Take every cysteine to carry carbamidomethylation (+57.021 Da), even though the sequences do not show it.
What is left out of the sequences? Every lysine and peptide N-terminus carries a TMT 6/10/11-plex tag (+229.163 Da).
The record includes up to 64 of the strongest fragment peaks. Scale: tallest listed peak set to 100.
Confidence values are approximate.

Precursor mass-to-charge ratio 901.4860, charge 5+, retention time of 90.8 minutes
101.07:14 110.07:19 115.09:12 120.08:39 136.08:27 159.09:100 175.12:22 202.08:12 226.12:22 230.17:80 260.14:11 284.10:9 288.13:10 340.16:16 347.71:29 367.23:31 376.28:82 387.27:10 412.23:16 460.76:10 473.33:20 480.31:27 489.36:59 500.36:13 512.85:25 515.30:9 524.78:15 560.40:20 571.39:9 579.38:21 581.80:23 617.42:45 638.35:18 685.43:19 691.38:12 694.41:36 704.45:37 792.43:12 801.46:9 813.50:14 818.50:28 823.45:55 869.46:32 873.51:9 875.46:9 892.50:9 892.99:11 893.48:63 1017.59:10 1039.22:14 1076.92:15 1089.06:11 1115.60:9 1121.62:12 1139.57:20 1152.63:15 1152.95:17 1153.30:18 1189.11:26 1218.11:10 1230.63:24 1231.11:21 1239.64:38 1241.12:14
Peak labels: imm(Q) (101.07) | imm(H) (110.07) | imm(F) (120.08) | imm(Y) (136.08) | y1 (175.12) | tag ion (230.17) | int(PQN) (340.16) | b4++ (347.71) | b1 (367.23) | y3 (387.27) | b5++ (412.23) | b6++ (460.76) | b2 (480.31) | y4 (500.36) | b7++ (524.78) | y5 (571.39) | b3 (579.38) | b8++ (581.80) | b9++ (638.35) | y6 (685.43) | b4 (694.41) | y7 (813.50) | b5 (823.45) | y9 (1017.59) | y22+++ (1039.22) | y23+++ (1076.92) | y25+++ (1152.63)
Potential peptides: {"HLVDEPQNLIKQNCDQFEKLGEYGFQNALIVR": 0.99}
PTMs: only the fixed ones; Chemical formula: C193[13C]12H323N50[15N]3O58S; Monoisotopic mass: 4502.3989 Da; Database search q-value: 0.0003; Neutral mass: 4502.394 Da; Order not fixed by the main ion series: K11-Y23, G24-F25, I30-V31

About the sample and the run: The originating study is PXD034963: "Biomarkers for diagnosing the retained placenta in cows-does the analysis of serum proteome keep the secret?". The sample originates from Bos taurus. Experimental condition: material: serum; time: 12-24 h after calving; mixed groups: retained placenta and physiologic puerperium samples plus pooled internal standard. The digesting enzyme was trypsin. MS used: Q Exactive.